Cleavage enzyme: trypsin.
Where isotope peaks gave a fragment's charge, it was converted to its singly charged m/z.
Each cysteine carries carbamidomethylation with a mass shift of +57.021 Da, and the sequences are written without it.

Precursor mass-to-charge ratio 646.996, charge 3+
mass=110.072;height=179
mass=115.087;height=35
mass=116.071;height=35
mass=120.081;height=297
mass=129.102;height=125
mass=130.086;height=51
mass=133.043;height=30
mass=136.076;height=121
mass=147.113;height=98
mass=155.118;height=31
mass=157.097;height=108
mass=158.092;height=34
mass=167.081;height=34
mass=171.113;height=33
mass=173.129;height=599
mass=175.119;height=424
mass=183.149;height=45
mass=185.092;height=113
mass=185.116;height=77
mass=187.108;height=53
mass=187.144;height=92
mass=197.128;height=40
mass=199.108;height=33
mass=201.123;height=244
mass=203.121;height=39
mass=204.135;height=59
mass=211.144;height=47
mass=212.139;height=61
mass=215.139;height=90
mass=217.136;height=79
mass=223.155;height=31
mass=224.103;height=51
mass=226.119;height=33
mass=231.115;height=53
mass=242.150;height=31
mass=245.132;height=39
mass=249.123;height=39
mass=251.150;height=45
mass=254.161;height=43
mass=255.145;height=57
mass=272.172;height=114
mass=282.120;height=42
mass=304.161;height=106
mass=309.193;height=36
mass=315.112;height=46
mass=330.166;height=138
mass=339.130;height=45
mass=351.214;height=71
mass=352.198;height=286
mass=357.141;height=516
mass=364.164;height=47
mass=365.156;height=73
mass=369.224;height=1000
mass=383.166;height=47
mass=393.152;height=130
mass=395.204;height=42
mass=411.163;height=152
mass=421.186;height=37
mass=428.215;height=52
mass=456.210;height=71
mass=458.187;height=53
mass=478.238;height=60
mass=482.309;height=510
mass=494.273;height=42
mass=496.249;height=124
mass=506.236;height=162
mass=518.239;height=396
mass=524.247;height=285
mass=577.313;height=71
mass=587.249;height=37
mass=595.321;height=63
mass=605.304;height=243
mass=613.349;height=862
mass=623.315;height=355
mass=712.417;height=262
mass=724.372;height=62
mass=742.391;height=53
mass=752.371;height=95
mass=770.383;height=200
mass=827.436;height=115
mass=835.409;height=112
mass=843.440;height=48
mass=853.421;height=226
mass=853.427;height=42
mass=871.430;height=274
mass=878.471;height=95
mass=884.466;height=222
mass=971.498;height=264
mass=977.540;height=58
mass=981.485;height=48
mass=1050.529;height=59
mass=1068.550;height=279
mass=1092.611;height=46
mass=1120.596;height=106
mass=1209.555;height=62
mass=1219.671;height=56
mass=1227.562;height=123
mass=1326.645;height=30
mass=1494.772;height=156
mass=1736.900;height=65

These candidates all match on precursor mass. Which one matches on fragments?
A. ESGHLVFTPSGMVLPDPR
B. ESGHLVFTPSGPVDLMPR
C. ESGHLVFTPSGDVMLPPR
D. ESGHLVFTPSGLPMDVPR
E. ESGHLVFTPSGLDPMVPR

Answer: C

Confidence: confident, 99%
Ion assignments:
110.072  imm. H
120.081  imm. F
157.097  int(PS-CO)
158.092  y1-NH3
167.081  int(PS-H2O)
171.113  int(TP-CO)
175.119  y1
183.149  int(LP-CO)
185.092  int(PS)
185.116  y3++
199.108  int(TP)
203.121  int(VM-CO)
211.144  int(LP)
217.136  int(ML-CO)
223.155  int(HL-CO)
231.115  int(VM)
245.132  int(ML)
249.123  int(FT)
251.150  int(HL)
254.161  y2-H2O
255.145  y2-NH3
272.172  y2
282.120  int(SGH)
351.214  y3-H2O
352.198  y3-NH3
357.141  int(PSGD)
369.224  y3
383.166  a4
393.152  b4-H2O
395.204  int(SGHL)
411.163  b4
456.210  int(PSGDV)
482.309  y4
496.249  a5
506.236  b5-H2O
524.247  b5
587.249  int(PSGDVM)
595.321  a6
605.304  b6-H2O
613.349  y5
623.315  b6
712.417  y6
742.391  a7
752.371  b7-H2O
770.383  b7
843.440  a8
853.421  b8-H2O
871.430  b8
884.466  y8
971.498  y9
1068.550  y10
1209.555  b12-H2O
1227.562  b12